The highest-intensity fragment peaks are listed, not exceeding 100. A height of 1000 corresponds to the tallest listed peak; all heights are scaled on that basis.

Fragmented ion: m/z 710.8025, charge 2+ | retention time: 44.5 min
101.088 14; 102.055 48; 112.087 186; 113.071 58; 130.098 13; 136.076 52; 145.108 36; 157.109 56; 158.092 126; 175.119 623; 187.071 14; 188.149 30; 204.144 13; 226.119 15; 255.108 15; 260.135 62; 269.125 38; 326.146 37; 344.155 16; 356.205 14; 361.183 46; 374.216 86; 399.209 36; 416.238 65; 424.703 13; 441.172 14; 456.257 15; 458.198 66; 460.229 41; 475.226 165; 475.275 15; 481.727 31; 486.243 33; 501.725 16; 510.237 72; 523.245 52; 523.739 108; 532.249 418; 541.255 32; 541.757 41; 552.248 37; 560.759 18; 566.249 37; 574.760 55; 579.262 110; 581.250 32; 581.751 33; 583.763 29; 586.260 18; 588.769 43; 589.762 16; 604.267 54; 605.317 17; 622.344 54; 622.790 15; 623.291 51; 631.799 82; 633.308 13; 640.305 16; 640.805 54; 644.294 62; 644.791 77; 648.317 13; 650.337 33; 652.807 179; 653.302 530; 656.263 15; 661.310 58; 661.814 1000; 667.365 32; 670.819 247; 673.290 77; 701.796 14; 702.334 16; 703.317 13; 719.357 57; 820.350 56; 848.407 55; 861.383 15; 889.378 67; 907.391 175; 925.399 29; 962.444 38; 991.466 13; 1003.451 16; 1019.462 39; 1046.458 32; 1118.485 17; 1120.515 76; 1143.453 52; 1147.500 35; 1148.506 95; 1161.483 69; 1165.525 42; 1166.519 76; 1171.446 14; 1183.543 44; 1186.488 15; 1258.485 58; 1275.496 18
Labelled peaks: 661.81 = parent-H3PO4(2+) | 175.12 = y1 | 532.25 = y9-H3PO4(2+) | 112.09 = imm. R-NH3 | 907.39 = y8-H3PO4 | 475.23 = y4 | 158.09 = y1-NH3 | 1148.51 = b9-H3PO4 | 673.29 = y6-H3PO4 | 510.24 = b8-H3PO4(2+) | 458.20 = y4-NH3 | 416.24 = b2 | 260.14 = b1 | 719.36 = b5-H3PO4 | 820.35 = y7-H3PO4 | 157.11 = y1-H2O | 574.76 = b9-H3PO4(2+) | 848.41 = b6-H3PO4 | 604.27 = y5 | 622.34 = a4 | 1143.45 = y9-H2O | 102.06 = imm. E | 361.18 = y3 | 1019.46 = b8-H3PO4 | 962.44 = b7-H3PO4 | 399.21 = b2-NH3 | 145.11 = intact tag | 650.34 = b4 | 486.24 = b3-NH3 | 481.73 = b7-H3PO4(2+) | 586.26 = y5-H2O | 344.16 = y3-NH3 | 475.28 = a3 | 187.07 = internal GE | 701.80 = parent-H2O(2+) | 424.70 = b6-H3PO4(2+) | 633.31 = b4-NH3
Suggested sequence: [iTRAQ4plex]-DRSFS[Phospho]ENGER
Confidence in the match: 99%
Elemental formula: C51[13C]3H86N18[15N]O24P
Theoretical neutral mass: 1419.5902 Da
Precursor error: +0.2 ppm
Explained intensity: 56%
Bond coverage: 7 of 9
Protein's organism: Mus musculus
Measured neutral mass: 1419.590 Da
Residues the ladder does not order: S3-F4, G8-E9

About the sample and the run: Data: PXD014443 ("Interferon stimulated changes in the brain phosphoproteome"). Species: Mus musculus. Sample conditions: material: primary astrocytes; extract: singly phosphorylated peptides; fraction: 2. Cleaved with trypsin. Source instrument: Q Exactive.